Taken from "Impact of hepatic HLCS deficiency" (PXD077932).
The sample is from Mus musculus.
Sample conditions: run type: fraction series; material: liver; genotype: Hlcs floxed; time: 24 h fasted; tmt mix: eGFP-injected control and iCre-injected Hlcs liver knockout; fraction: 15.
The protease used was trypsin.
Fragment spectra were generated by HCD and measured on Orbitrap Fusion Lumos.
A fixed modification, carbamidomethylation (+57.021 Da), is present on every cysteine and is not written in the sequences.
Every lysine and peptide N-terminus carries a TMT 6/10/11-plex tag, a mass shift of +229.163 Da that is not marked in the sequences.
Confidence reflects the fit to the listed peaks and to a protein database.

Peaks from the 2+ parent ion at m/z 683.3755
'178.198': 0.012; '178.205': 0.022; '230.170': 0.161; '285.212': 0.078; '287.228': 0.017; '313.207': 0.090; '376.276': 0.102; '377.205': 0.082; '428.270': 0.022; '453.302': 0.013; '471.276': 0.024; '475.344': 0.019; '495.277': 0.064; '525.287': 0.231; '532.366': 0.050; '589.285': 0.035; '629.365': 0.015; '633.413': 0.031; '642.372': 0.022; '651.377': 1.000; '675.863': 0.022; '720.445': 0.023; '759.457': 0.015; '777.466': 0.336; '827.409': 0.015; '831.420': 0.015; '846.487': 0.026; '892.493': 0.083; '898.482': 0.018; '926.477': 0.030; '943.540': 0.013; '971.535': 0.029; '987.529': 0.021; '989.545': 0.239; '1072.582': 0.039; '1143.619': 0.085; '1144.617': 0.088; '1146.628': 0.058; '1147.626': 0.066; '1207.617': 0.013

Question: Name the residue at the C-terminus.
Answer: Lysine, symbol K.

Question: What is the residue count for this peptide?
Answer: Residue count: 9.

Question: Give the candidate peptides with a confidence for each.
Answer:
1) M[Oxidation]PN[Deamidated]GSTGVK | 0.99

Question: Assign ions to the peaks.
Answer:
m/z 230.170: whole tag
m/z 376.276: y1
m/z 377.205: b1
m/z 475.344: y2
m/z 495.277: y8 2+
m/z 525.287: b3-CH4SO
m/z 532.366: y3
m/z 589.285: b3
m/z 633.413: y4
m/z 651.377: precursor-CH4SO 2+
m/z 720.445: y5
m/z 759.457: y6-H2O
m/z 777.466: y6
m/z 827.409: b7-CH4SO
m/z 892.493: y7
m/z 926.477: b8-CH4SO
m/z 971.535: y8-H2O
m/z 989.545: y8

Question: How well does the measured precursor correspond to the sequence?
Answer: Calculated m/z: 683.3761; error: -0.8 ppm.

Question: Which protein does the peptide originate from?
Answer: Heat shock 70 kDa protein 4L (Hspa4l, P48722), residues 94 to 102.